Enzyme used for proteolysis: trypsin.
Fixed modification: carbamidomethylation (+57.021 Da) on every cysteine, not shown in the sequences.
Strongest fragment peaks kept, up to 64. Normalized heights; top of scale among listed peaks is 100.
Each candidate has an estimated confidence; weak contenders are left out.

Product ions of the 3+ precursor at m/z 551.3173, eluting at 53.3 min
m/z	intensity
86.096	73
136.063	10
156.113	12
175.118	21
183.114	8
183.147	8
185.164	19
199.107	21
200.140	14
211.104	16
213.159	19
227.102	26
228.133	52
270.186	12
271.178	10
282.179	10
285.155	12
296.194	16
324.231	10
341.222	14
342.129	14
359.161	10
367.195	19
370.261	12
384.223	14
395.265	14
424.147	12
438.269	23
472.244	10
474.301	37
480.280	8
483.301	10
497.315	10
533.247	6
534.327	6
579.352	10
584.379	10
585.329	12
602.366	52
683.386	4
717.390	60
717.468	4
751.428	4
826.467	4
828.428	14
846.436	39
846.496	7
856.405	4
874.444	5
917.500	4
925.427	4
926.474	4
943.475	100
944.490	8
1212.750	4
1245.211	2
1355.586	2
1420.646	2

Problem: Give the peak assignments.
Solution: y1 +R (175.118); y4 +SVL (474.301); y5 +Q (602.366); y6 +D (717.390); y7 +E (846.436); y8 +P (943.475); y8(2+) (472.244); b2 +IN (228.133); b3 +L (341.222); b5 +VG (497.315); y2-17 (271.178); y5-17 (585.329); y7-18 (828.428); y8-17 (926.474); b2-17 (211.104); b5-17 (480.280); b6-17 (579.352); a2 (200.140); prec(2+) (826.467); internal-LV-28 (185.164); internal-PE-28 (199.107); internal-LV (213.159); internal-PE (227.102); internal-PED (342.129); internal-NLVG (384.223); immonium L/I (86.096); y8 M+1 (944.490)

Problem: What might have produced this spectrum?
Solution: INLVGVIPEDQSVLR, very high, 99%

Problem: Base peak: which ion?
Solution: m/z 943.475 = y8; the last 8 residues (PEDQSVLR), charge 1+.

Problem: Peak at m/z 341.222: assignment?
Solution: m/z 341.222 is due to b3, that is, the first 3 residues (INL), charge 1+.

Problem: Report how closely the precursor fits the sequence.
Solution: Error -0.2 ppm vs. calculated m/z 551.3174.

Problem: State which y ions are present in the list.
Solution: y1, y4, y5, y6, y7 and y8.